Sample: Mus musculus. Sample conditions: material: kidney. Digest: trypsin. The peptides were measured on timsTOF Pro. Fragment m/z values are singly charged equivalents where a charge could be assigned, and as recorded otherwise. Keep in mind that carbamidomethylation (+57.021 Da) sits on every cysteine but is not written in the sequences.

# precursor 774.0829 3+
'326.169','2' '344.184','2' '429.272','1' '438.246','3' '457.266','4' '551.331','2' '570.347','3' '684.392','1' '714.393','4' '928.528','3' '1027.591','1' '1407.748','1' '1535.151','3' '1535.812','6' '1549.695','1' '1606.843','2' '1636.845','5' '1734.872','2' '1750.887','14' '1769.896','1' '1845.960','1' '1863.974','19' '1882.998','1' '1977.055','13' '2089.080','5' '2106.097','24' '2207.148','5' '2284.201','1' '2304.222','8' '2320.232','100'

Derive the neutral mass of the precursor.
2319.227 Da; that is (m/z − 1.00728) times 3.

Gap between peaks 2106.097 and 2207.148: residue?
A gap of 101.051 fits threonine (T), residue mass 101.048.

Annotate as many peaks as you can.
b3-H2O+ 326.17; b3+ 344.18; a4+ 429.27; y4+ 438.25; b4+ 457.27; y5+ 551.33; b5+ 570.35; b6+ 684.39; y6+ 714.39; y7+ 928.53; y8+ 1027.59; y11+ 1407.75; b13+ 1606.84; y13+ 1636.85; y14+ 1750.89; b14+ 1769.90; y15-H2O+ 1845.96; y15+ 1863.97; b15+ 1883.00; y16+ 1977.06; y17-NH3+ 2089.08; y17+ 2106.10; y18+ 2207.15; precursor+ 2320.23

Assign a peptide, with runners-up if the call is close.
LTEIINTQHENVK(hib)YLPGHK - highly likely, 90%

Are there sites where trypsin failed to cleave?
No missed sites.